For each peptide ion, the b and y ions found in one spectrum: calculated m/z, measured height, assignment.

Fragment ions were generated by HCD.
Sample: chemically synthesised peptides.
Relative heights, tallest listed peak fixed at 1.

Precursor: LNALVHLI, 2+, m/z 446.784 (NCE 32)
132.1019,0.28 y1
228.1343,0.74 b2
245.1860,0.17 y2
299.1714,0.33 b3
382.2449,1.00 y3
481.3133,0.64 y4
594.3973,0.19 y5
648.3828,0.29 b6
665.4344,0.37 y6
779.4774,0.35 y7

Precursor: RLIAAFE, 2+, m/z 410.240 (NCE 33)
148.0604,0.53 y1
270.1924,0.02 b2
295.1288,0.18 y2
383.2765,0.06 b3
454.3136,0.31 b4
525.3508,1.00 b5
672.4191,0.22 b6

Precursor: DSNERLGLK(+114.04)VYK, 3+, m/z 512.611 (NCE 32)
147.1128,0.19 y1
203.0663,0.17 b2
301.6301,0.02 b5++
310.1761,0.34 y2
326.1949,0.02 y4++
382.7369,0.03 y5++
386.6828,0.01 b7++
409.2445,0.17 y3
411.2476,0.01 y6++
545.8402,0.11 y8++
564.2938,0.02 b9++
602.2529,0.08 b5
610.3615,0.38 y9++
651.3824,0.19 y4
667.3830,1.00 y10++
710.8990,0.23 y11++
715.3369,0.01 b6
764.4665,0.06 y5
772.3584,0.09 b7
821.4880,0.11 y6
885.4424,0.08 b8
934.5720,0.03 y7

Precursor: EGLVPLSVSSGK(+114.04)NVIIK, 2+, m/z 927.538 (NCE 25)
147.1128,0.02 y1
187.0713,0.02 b2
260.1969,0.04 y2
300.1554,0.26 b3
373.2809,0.03 y3
399.2238,0.11 b4
496.2766,0.02 b5
609.3607,0.02 b6
696.3926,0.02 b7
728.4301,1.00 y13++
777.9643,0.11 y14++
795.4611,0.02 b8
885.5516,0.03 y7
972.5837,0.05 y8
1059.6157,0.17 y9
1158.6841,0.06 y10
1245.7162,0.11 y11
1358.8002,0.02 y12
1455.8529,0.54 y13
1481.7958,0.01 b14

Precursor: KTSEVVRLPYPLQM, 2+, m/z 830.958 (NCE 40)
150.0583,0.83 y1
230.1499,0.50 b2
278.1169,0.92 y2
400.7349,0.42 b7++
457.2769,0.25 b8++
488.2537,1.00 y4
505.8033,0.33 b9++
545.2930,0.33 b5
587.3350,0.50 b10++
635.8613,0.33 b11++
644.3614,0.33 b6
651.3171,0.25 y5
748.3698,0.25 y6
800.4625,1.00 b7
913.5466,0.50 b8
1017.5550,0.75 y8
1116.6234,0.50 y9
1173.6626,0.83 b10
1215.6918,0.50 y10
1431.7665,0.25 y12